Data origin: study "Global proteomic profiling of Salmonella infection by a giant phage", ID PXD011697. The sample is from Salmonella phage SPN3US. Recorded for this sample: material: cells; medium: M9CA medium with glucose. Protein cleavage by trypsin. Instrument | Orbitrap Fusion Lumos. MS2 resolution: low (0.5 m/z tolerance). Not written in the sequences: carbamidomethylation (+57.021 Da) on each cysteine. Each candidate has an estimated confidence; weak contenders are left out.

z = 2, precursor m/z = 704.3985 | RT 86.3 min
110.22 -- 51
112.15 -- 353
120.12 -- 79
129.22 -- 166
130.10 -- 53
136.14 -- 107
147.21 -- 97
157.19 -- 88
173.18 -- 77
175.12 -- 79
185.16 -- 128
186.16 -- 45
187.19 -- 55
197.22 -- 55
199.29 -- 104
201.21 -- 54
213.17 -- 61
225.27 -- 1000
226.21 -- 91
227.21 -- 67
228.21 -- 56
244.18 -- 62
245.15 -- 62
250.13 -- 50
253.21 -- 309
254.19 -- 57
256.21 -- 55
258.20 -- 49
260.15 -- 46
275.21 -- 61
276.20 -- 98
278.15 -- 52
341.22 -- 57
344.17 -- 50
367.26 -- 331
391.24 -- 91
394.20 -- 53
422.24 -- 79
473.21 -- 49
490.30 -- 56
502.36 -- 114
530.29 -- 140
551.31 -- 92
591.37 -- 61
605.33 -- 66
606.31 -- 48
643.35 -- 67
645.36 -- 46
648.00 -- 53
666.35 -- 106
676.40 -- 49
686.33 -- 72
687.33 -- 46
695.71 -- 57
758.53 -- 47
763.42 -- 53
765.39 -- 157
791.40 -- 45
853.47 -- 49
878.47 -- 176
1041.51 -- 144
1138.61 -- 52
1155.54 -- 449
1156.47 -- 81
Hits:
1) [Delta:H(2)C(2)]-LINYLVDEFKK: more likely than not
Neutral mass: 1406.782 Da
Fragment assignments:
mz,ion
147.21,y1 +K
275.21,y2 +K
422.24,y3 +F
551.31,y4 +E
666.35,y5 +D
765.39,y6 +V
878.47,y7 +L
1041.51,y8 +Y
1155.54,y9 +N
253.21,b2 +[Delta:H(2)C(2)]-LI
367.26,b3 +N
530.29,b4 +Y
643.35,b5 +L
258.20,y2-NH3
1138.61,y9-NH3
112.15,a1
225.27,a2
502.36,a4
129.22,y1-H2O or y2-H2O 2+
120.12,imm. F
136.14,imm. Y
1156.47,y9 M+1